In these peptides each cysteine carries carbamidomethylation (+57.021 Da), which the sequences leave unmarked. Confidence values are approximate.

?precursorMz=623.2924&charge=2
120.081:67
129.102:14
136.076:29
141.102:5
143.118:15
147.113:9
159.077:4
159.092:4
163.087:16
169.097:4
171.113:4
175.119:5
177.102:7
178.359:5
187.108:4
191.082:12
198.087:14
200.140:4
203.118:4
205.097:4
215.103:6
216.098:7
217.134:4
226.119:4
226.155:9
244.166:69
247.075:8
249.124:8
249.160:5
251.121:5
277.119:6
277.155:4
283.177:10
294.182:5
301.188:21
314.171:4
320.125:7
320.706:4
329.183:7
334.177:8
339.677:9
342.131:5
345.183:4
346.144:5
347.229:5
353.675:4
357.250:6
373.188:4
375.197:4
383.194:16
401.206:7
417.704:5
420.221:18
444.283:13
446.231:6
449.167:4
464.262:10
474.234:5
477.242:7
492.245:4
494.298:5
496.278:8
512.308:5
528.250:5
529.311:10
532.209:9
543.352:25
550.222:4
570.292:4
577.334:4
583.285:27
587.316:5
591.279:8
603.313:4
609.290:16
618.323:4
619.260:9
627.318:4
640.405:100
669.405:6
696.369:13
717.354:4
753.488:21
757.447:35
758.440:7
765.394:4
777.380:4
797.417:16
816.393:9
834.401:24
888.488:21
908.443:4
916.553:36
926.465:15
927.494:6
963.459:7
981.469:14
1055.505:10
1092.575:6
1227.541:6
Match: [Carbamyl]-FEETLYGTSR
How sure: 90%
Lower-ranked matches: none
Mods: carbamylation on the N-terminus; Theoretical neutral mass: 1244.5673 Da; Matched intensity: 24%; Bonds covered: 7 of 9; Observed mass: 1244.570 Da
Identified fragments: 175.12 (y1); 420.22 (y4); 583.29 (y5); 696.37 (y6); 797.42 (y7); 926.47 (y8); 1055.51 (y9); 528.25 (y9++); 191.08 (b1); 320.13 (b2); 449.17 (b3); 908.44 (y8-H2O); 532.21 (b4-H2O); 163.09 (a1); 334.18 (int(LYG)); 120.08 (Imm-F); 136.08 (Imm-Y)

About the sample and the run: Organism(s): Arabidopsis thaliana. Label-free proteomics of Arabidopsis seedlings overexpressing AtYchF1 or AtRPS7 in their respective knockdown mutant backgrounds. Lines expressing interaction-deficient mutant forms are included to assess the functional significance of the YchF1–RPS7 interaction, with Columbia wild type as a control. Proteins were cut into peptides with trypsin. These are HCD spectra acquired on Orbitrap Fusion Lumos.